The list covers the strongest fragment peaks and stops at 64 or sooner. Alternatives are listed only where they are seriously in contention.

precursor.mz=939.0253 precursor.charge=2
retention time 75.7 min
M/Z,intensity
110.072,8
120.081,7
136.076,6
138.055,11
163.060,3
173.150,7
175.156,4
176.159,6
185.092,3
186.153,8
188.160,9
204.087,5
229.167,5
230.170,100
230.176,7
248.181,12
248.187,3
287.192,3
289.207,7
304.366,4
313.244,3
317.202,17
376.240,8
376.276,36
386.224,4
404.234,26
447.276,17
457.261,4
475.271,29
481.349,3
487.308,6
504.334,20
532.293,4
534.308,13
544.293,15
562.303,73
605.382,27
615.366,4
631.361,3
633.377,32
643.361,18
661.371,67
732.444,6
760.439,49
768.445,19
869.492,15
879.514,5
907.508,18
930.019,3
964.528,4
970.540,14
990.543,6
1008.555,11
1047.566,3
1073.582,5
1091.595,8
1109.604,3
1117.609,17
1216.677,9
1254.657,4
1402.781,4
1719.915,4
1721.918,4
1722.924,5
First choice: [TMT6plex]-SSASVVFTTYTQK[TMT6plex]
How sure: 0.99
Modifications: a TMT 6/10/11-plex tag on the N-terminus and a TMT 6/10/11-plex tag on K13
Mass error: +0.7 ppm
Share of listed intensity explained: 84%
Protein: Golgi to ER traffic protein 4 homolog (GET4, Q7L5D6)
Protein positions: 210-222
Protein's organism: Homo sapiens
Observed mass: 1876.036 Da
What each peak is: 120.08 -> F immonium; 136.08 -> Y immonium; 230.17 -> intact tag; 289.21 -> a1; 317.20 -> b1; 376.24 -> a2; 376.28 -> y1; 386.22 -> b2-H2O; 404.23 -> b2; 447.28 -> a3; 457.26 -> b3-H2O; 475.27 -> b3; 487.31 -> y2-NH3; 504.33 -> y2; 534.31 -> a4; 544.29 -> b4-H2O; 562.30 -> b4; 605.38 -> y3; 633.38 -> a5; 643.36 -> b5-H2O; 661.37 -> b5; 732.44 -> a6; 760.44 -> b6; 768.45 -> y4; 869.49 -> y5; 879.51 -> a7; 907.51 -> b7; 930.02 -> precursor-H2O++; 970.54 -> y6; 990.54 -> b8-H2O; 1008.56 -> b8; 1091.60 -> b9-H2O; 1109.60 -> b9; 1117.61 -> y7; 1216.68 -> y8; 1254.66 -> b10-H2O; 1402.78 -> y10

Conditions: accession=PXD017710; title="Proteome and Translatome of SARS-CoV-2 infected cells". Taxon: Homo sapiens. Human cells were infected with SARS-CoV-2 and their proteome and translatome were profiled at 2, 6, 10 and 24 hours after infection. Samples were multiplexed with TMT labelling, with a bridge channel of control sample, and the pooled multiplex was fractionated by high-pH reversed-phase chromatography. Conditions of this sample: run type: fraction series; material: cells; fraction: 6. The digestion used trypsin. The fragmentation method was HCD, and the measurements were made on Q Exactive HF.